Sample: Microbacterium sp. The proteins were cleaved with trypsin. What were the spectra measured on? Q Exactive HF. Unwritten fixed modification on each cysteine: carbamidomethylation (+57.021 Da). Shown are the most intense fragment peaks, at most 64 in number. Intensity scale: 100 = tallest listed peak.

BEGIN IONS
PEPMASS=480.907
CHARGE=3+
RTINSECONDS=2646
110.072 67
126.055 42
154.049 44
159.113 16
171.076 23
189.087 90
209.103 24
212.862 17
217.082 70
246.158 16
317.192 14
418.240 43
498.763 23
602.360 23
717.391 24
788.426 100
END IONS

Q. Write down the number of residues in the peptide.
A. Its length is 14 residues.

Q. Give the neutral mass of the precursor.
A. M = (m/z − 1.00728) × 3 = 1439.699 Da.

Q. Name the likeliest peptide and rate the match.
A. SELDAHADALTAAR (firm)

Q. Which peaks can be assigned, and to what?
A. y8 (788.426); a2 (189.087); b2 (217.082); H immonium (110.072); y4 (418.240); y7 (717.391); int(AH) (209.103); y6 (602.360); y10++ (498.763); y2 (246.158); y3 (317.192)